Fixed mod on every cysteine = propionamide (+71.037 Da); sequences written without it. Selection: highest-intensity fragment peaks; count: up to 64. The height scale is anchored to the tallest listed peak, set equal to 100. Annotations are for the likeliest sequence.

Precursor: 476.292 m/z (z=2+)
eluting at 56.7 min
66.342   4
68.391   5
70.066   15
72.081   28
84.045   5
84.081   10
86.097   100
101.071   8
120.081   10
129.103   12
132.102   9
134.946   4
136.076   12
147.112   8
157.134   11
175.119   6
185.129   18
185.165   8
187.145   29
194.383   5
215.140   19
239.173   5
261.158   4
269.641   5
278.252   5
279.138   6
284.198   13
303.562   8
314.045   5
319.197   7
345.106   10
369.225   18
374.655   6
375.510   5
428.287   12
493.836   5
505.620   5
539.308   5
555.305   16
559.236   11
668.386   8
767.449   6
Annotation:
175.119  y1
369.225  y3
555.305  y4
668.386  y5
767.449  y6
185.129  b2
284.198  b3
269.641  y4-NH3 2+
157.134  a2
70.066  P immonium
72.081  V immonium
86.097  L/I immonium
Ranking:
  LAVIWPPR, probability 0.99
Modifications: none | Formula: C47H74N12O9 | Calculated monoisotopic mass: 950.5702 Da | Intensity explained: 50% | Bonds covered: 5 of 7 | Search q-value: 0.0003 | Protein match: MISP family member 3 (MISP3, A0ABI0P2J1) | Measured neutral mass: 950.569 Da

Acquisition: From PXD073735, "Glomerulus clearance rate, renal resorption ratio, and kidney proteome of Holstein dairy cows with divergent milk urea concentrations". Organism(s): Bos taurus. Sample details: strain: German Holstein; material: kidney cortex and medulla; medium: total mixed ration, 15% crude protein. The proteins were cleaved with trypsin. The mass spectrometer was Q Exactive HF.